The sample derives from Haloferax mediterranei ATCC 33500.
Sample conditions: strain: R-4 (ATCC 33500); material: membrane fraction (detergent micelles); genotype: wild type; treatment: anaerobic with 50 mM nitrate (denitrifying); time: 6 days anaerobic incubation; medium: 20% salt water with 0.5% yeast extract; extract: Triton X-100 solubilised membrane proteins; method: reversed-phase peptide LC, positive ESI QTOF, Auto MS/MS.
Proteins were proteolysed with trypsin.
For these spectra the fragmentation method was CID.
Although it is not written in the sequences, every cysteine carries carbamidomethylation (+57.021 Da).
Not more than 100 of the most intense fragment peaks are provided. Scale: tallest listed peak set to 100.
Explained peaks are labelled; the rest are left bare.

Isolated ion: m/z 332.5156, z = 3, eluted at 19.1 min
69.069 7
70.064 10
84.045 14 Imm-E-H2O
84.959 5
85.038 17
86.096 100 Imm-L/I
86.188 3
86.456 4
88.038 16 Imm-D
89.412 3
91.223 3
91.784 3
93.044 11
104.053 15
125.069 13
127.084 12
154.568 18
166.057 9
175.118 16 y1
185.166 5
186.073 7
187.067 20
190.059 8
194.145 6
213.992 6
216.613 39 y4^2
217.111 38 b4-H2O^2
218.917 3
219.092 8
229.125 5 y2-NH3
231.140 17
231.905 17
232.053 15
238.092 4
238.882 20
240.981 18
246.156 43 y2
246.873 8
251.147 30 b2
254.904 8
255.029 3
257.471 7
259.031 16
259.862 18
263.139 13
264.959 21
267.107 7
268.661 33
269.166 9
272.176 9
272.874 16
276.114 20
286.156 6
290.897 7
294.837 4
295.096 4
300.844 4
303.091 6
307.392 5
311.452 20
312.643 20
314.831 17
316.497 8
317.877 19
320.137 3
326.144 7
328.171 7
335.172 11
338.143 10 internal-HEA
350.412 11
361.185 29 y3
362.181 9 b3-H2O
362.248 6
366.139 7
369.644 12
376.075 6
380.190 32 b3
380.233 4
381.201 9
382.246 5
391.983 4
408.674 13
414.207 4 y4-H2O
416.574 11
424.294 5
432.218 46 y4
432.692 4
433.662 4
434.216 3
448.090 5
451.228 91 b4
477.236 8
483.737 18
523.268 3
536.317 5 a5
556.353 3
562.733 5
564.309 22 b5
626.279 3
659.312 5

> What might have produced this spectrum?
LHEAIADAR - 99%